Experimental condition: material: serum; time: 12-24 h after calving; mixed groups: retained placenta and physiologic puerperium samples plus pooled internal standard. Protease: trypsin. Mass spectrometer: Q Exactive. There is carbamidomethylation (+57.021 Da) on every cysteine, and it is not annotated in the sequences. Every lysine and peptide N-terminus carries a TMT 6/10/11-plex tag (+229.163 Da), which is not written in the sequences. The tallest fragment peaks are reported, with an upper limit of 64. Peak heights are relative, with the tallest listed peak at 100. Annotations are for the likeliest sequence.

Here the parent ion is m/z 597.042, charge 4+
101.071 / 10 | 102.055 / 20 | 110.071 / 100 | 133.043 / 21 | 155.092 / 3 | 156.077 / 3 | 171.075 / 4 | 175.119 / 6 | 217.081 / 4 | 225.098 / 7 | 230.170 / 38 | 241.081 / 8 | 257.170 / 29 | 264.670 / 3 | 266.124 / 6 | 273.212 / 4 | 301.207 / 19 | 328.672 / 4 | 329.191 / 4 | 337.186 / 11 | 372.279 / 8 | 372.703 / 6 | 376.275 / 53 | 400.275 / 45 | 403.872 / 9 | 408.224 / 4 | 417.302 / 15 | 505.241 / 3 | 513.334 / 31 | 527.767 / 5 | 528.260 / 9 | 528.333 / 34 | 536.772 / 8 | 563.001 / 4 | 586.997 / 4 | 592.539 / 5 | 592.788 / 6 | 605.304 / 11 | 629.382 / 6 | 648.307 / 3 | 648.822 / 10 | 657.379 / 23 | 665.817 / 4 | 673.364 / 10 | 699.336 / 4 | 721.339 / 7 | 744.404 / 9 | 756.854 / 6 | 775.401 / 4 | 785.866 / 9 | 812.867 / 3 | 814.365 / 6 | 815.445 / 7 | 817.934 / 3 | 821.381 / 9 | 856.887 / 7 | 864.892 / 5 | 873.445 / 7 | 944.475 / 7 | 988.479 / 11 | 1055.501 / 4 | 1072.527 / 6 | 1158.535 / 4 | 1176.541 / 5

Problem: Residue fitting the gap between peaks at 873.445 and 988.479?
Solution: Gap of 115.034 observed, consistent with residue mass 115.027 for aspartate (D).

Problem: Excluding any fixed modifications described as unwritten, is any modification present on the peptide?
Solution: No, nothing to report.

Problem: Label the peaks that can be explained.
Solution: y1 376.275; y2 513.334; y2++ 257.170; y3 673.364; y3++ 337.186; y4 744.404; y4++ 372.703; y5 815.445; y5++ 408.224; y6 944.475; y7 1072.527; y7++ 536.772; y8++ 605.304; y8+++ 403.872; y9++ 648.822; y10++ 699.336; y11++ 756.854; y12++ 814.365; y13++ 864.892; b1 301.207; b2 400.275; b3 528.333; b4 657.379; b6 873.445; b7 988.479; b9 1176.541; b11++ 721.339; b12++ 785.866; b13++ 821.381; b14++ 856.887; y3-NH3++ 328.672; y7-NH3 1055.501; y7-H2O++ 527.767; y7-NH3++ 528.260; b9-H2O 1158.535; b10-H2O++ 648.307; b13-NH3++ 812.867; a1 273.212; a2 372.279; a4 629.382; precursor-H2O++++ 592.539; precursor-NH3++++ 592.788; internal-TD 217.081; internal-SH 225.098; internal-HQ 266.124; immonium Q 101.071; immonium E 102.055; immonium H 110.071; immonium C(cam) 133.043; tag ion 230.170

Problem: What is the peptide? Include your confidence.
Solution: AVQETDDTSHQEAACHK
Posterior probability: 99%

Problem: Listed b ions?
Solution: b1, b2, b3, b4, b6, b7, b9, b11, b12, b13 and b14.